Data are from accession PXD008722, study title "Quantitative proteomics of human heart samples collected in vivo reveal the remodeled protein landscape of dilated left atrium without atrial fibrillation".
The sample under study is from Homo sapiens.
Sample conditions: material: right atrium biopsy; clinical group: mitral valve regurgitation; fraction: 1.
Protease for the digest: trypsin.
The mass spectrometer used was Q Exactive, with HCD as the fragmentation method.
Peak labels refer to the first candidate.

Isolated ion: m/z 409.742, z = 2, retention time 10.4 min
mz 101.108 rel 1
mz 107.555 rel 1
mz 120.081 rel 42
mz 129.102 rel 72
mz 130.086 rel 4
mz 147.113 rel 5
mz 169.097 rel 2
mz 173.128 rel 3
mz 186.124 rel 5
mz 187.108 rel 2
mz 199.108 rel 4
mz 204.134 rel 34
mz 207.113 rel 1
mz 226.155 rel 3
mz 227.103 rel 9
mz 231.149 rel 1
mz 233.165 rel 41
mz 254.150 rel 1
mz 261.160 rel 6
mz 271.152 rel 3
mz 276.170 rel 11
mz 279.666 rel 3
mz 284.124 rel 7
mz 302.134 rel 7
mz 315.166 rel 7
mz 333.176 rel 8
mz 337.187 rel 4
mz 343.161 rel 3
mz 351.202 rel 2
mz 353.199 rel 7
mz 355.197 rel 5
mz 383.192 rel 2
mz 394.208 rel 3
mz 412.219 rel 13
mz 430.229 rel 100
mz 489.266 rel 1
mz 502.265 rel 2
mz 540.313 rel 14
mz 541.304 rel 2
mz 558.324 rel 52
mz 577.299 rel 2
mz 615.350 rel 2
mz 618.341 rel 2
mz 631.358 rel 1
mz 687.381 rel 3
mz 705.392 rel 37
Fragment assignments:
- y4, 430.229
- y1-H2O, 129.102
- y5, 558.324
- imm(F), 120.081
- a2, 233.165
- y6, 705.392
- y2, 204.134
- y5-H2O, 540.313
- y4-H2O, 412.219
- int. FK, 276.170
- int. PE, 227.103
- y3, 333.176
- y6^2, 353.199
- y3-H2O, 315.166
- int. PEG, 284.124
- b2, 261.160
- y2-H2O, 186.124
- y1, 147.113
- int. KPE, 355.197
- int. KPE-H2O, 337.187
- y1-NH3, 130.086
- int. PE-CO, 199.108
- y6-H2O, 687.381
- int. KP, 226.155
- y5^2, 279.666
- y5-NH3^2, 271.152
- y2-NH3, 187.108
- int. FKPE, 502.265
- b5, 615.350
- imm(K), 101.108
Interpretation: LFKPEGK
Probability: 0.99
Also possible: none in contention
Elemental formula: C39H63N9O10; Monoisotopic mass: 817.4698 Da; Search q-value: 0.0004; Protein: Myozenin-2 (MYOZ2, Q9NPC6); Protein positions: 170-176; Measured neutral mass: 817.469 Da